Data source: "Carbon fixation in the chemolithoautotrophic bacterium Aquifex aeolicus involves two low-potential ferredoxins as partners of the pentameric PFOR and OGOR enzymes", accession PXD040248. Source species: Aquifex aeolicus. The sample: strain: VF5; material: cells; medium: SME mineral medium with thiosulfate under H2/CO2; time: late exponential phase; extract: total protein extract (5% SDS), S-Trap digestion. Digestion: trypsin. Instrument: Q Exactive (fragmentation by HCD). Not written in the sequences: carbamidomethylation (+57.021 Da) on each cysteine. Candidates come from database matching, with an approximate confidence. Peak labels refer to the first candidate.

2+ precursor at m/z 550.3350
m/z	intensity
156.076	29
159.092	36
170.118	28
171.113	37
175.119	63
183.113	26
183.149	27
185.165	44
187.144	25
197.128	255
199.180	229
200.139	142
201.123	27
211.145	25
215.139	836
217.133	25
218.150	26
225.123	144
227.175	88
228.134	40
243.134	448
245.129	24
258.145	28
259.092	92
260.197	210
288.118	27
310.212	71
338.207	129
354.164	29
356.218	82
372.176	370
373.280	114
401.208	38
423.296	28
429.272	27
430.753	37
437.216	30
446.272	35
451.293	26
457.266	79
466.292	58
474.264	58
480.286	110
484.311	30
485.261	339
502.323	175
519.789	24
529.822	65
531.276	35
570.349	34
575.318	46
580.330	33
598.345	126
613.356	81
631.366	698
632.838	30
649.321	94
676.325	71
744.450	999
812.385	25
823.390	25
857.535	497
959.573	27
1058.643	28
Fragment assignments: 260.197 (y2) | 373.280 (y3) | 502.323 (y4) | 631.366 (y5) | 744.450 (y6) | 857.535 (y7) | 429.272 (y7++) | 243.134 (b2) | 356.218 (b3) | 598.345 (b5) | 484.311 (y4-H2O) | 613.356 (y5-H2O) | 225.123 (b2-H2O) | 338.207 (b3-H2O) | 451.293 (b4-H2O) | 580.330 (b5-H2O) | 215.139 (a2) | 570.349 (a5) | 199.180 (internal-LI-CO) | 227.175 (internal-LI) | 259.092 (internal-EE) | 354.164 (internal-IEE-H2O) | 372.176 (internal-IEE) | 485.261 (internal-IIEE)
Ranking:
1. ELIIEEIIK - confident
Formula: C51H90N10O16; Calculated mass: 1098.6536 Da; Mass error: +1.7 ppm; Intensity explained: 75%; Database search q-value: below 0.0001; Protein: S-adenosylmethionine synthase (metK, O67222); Residues whose order the peaks leave open: E1-L2, I8-K9